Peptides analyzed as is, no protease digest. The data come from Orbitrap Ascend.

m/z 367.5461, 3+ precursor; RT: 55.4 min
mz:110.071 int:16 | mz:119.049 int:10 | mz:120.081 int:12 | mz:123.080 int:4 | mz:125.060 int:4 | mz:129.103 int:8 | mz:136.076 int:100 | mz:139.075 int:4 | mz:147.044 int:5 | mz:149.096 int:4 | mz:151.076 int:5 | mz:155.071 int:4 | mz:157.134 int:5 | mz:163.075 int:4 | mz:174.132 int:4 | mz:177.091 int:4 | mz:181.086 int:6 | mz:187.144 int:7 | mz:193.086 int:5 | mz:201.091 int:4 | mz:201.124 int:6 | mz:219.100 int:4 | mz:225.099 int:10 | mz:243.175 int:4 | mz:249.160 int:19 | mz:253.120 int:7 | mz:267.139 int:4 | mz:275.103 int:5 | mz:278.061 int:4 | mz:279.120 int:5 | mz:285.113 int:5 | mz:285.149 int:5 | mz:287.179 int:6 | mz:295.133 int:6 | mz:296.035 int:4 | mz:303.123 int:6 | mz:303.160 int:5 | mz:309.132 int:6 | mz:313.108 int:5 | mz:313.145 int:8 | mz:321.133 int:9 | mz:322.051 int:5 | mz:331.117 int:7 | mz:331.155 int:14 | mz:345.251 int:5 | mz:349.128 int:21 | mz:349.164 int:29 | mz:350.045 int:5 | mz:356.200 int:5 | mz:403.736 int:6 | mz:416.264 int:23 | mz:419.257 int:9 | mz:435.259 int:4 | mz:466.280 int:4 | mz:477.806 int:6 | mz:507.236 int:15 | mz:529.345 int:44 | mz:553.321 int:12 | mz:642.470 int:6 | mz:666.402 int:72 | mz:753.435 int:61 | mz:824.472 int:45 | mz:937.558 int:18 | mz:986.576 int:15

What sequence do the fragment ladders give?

The uncharged mass of the precursor at m/z 367.5461 (3+) is 1099.616 Da.

y series (read from the C-terminus; start 19.018, water plus a proton):
y? 416.264: +397.246 = a gap that this step does not resolve
y? 529.345: +113.081 = L/I
y? 666.402: +137.057 = H
y? 753.435: +87.033 = S
y? 824.472: +71.037 = A
y? 937.558: +113.086 = L/I
MH+ - last y ion: 163.07 = Y

That gives YLASHL[397.246]; these steps do not settle the rest. Any L could be I.

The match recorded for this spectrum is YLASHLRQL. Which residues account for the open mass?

RQL weighs 397.244, for the gap of 397.246.
The peptide's calculated mass is 1099.614 Da.

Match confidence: near certain
Identified fragments: 110.071 imm. H, 136.076 imm. Y, 225.099 SH internal, 249.160 a(2), 403.736 y(7)-H2O(2+), 416.264 y(3), 529.345 y(4), 666.402 y(5), 753.435 y(6), 824.472 y(7), 937.558 y(8)